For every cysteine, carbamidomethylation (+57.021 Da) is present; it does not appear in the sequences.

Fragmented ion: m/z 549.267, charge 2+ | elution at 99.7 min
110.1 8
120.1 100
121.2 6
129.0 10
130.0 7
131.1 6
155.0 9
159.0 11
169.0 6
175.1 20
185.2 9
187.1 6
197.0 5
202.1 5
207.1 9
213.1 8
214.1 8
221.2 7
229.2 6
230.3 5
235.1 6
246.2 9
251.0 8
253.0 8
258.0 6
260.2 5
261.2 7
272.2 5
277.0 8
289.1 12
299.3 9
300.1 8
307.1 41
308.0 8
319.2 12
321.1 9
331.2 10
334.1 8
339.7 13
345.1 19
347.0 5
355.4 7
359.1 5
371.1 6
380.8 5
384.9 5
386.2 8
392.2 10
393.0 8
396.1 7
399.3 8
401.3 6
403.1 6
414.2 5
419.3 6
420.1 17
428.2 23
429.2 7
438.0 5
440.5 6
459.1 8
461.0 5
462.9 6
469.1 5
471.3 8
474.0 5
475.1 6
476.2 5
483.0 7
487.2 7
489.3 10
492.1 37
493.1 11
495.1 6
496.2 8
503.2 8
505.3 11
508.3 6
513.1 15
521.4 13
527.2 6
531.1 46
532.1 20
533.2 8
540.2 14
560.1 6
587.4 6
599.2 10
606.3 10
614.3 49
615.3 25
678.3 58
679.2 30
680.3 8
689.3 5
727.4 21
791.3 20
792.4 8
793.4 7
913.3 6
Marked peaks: 120.1 = immonium F, 159.0 = immonium W, 175.1 = y1, 246.2 = y2, 289.1 = b2-H2O, 307.1 = b2, 339.7 = y5²⁺, 345.1 = y3, 392.2 = a3, 420.1 = b3, 475.1 = y4-NH3, 492.1 = y4, 493.1 = y4 M+1, 540.2 = prec-H2O²⁺, 606.3 = b4, 678.3 = y5, 679.2 = y5 M+1, 791.3 = y6, 792.4 = y6 M+1
Peptide matches:
1. (fo)-MFLWM(ox)VAR	0.75
2. other	0.25

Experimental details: Derived from Homo sapiens. Sample conditions: material: skeletal muscle biopsy; clinical group: healthy (no neuromuscular disorder); extract: whole tissue protein lysate, tryptic digest. The protein sample was treated with trypsin for digestion. Recorded with HCD fragmentation (instrument: Orbitrap Fusion Lumos). Expect fragment mass errors of up to 0.5 m/z.